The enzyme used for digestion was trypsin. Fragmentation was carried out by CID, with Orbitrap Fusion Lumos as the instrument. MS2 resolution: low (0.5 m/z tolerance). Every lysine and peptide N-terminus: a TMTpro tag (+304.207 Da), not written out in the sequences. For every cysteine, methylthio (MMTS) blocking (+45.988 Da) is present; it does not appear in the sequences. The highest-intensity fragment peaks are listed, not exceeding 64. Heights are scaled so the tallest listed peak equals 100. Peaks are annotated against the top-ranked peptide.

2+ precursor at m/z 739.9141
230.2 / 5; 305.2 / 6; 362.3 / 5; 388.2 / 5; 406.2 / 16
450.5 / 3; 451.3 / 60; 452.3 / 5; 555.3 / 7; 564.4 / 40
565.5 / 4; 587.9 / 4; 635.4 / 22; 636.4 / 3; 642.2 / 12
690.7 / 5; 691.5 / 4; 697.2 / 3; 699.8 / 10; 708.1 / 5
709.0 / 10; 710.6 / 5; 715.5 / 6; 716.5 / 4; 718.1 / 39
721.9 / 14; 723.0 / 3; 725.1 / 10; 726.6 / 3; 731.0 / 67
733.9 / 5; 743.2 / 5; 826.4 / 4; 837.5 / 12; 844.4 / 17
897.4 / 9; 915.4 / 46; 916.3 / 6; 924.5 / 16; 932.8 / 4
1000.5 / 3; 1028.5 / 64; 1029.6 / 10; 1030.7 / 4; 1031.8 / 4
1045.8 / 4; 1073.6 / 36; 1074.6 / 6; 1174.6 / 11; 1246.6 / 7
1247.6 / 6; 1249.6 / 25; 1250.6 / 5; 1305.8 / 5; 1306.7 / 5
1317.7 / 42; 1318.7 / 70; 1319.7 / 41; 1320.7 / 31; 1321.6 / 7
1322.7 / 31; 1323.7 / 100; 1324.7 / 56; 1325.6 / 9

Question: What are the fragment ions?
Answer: y1 +K 451.3, y2 +L 564.4, y3 +A 635.4, y5 +TT 837.5, y6 +S 924.5, y7 +C 1073.6, b1 +T 406.2, b2 +C 555.3, b3 +S 642.2, b4 +T 743.2, b5 +T 844.4, b6 +A 915.4, b7 +L 1028.5, b5-H2O 826.4, b6-H2O 897.4, a7 1000.5, parent-H2O 2+ 731.0, y1 isotope 452.3, y2 isotope 565.5, y3 isotope 636.4, b6 isotope 916.3, b7 isotope 1029.6, y7 isotope 1074.6

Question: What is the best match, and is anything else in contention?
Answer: TCSTTALK [high, 99%]